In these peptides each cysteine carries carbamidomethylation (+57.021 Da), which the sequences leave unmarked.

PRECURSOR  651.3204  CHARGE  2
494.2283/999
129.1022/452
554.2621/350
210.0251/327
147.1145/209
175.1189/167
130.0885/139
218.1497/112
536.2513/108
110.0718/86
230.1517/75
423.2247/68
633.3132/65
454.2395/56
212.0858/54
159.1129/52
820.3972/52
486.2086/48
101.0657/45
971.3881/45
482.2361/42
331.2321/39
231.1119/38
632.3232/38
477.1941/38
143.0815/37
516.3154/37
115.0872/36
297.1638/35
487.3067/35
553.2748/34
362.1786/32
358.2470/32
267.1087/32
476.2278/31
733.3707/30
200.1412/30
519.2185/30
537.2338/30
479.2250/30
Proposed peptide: KSEHSSEGELAK
Assignment confidence: fairly confident
Formula: C53H88N16O22; Precursor mass error: +0.3 ppm; Share of listed intensity explained: 32%; Bonds covered: 5 of 11; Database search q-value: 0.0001; From protein: Basigin (Bsg, P18572); Position in protein: 228-239; Observed mass: 1300.626 Da; Residues the ladder does not order: K1-H4, S6-E9
Ions assigned: imm(H) = 110.0718, y1-H2O+ = 129.1022, y1-NH3+ = 130.0885, y1+ = 147.1145, y2+ = 218.1497, y3+ = 331.2321, a4+ = 454.2395, b9-H2O++ = 477.1941, b4+ = 482.2361, b9++ = 486.2086, y7+ = 733.3707, y8+ = 820.3972, b9+ = 971.3881

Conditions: The sample material stems from Mus musculus. Hemibrains collagenase-digested, differential centrifugation, sucrose gradient ultracentrifugation (EV fraction 2); 5 µg protein SDS-PAGE, three gel fractions per lane, trypsin digestion; LC-MS/MS on Q Exactive HF-X; spectral counting. Conditions of this sample: strain: C57BL/6J; material: brain extracellular vesicles. The proteins had been digested by trypsin.